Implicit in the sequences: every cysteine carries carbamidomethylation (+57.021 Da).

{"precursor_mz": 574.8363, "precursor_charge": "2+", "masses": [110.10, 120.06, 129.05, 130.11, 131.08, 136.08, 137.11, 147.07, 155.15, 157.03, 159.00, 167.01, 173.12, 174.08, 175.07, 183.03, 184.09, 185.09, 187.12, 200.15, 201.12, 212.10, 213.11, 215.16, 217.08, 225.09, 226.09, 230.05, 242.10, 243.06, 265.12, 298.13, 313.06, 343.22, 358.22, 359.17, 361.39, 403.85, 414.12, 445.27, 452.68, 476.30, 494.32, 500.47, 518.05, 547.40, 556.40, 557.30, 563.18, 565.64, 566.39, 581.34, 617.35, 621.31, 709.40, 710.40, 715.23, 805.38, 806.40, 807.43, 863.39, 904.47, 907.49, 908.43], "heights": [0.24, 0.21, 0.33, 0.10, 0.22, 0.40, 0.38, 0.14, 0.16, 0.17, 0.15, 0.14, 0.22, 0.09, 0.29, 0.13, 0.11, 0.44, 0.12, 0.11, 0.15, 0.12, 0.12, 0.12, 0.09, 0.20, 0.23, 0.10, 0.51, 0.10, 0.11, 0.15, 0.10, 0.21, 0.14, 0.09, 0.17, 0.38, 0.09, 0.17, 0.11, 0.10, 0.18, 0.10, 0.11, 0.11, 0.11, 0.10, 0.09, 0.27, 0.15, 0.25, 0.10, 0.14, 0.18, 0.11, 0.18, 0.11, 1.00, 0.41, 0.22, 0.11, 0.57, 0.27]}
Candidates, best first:
1. LQTPQSPLVR[+10.0083] | confident, 99%
Mods: a heavy SILAC label on R10; Formula: C44[13C]6H87N11[15N]4O15; Error: -0.7 ppm; Backbone bonds with an ion: 6 of 9; Stretches of unproven order: L1-Q2, P7-V9
Fragment assignments: 185.09 y1+, 225.09 b2-NH3+, 242.10 b2+, 343.22 b3+, 403.85 y7++, 476.30 y4-H2O+, 494.32 y4+, 581.34 y5+, 709.40 y6+, 806.40 y7+, 807.43 y7+ isotope, 907.49 y8+, 908.43 y8+ isotope

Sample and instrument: Biological source: Homo sapiens. Acquisition was done on Orbitrap Fusion. Fragment masses are of low resolution, good to about 0.5 m/z.